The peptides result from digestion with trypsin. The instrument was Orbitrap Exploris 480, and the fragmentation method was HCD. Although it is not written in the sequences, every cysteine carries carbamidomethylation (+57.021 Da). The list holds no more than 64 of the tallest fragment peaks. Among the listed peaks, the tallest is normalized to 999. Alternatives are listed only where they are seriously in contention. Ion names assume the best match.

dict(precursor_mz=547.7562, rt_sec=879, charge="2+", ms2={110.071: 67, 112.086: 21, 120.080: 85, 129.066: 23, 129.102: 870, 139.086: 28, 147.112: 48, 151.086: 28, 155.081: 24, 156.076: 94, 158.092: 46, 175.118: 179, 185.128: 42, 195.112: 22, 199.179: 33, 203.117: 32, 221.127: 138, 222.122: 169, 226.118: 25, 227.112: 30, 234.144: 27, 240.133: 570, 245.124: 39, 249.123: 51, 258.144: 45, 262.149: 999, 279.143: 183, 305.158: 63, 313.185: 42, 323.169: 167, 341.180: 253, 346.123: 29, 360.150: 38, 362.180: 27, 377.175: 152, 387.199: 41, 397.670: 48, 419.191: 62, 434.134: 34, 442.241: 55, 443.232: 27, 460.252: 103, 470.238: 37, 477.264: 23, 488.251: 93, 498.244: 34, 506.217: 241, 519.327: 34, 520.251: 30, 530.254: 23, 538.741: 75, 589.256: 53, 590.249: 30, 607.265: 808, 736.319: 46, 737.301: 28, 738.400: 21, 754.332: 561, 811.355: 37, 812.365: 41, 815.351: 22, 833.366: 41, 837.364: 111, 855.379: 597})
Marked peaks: imm(R-NH3) at 112.086, imm(F) at 120.080, y1-NH3+ at 158.092, y1+ at 175.118, internal-TF-CO at 221.127, b2-H2O+ at 222.122, b2+ at 240.133, y2-NH3+ at 245.124, internal-TF at 249.123, y2+ at 262.149, a3+ at 313.185, b3-H2O+ at 323.169, b3+ at 341.180, internal-TED at 346.123, y3-NH3+ at 360.150, y3+ at 377.175, y7-H2O++ at 419.191, a4+ at 460.252, b4-H2O+ at 470.238, b4+ at 488.251, y4+ at 506.217, y5-H2O+ at 589.256, y5+ at 607.265, y6-H2O+ at 736.319, y6-NH3+ at 737.301, y6+ at 754.332, b7-H2O+ at 815.351, b7+ at 833.366, y7-H2O+ at 837.364, y7+ at 855.379
Proposed peptides: {"[Glu->pyro-Glu]-EKTFTEDSR": 0.75, "another sequence or form": 0.25}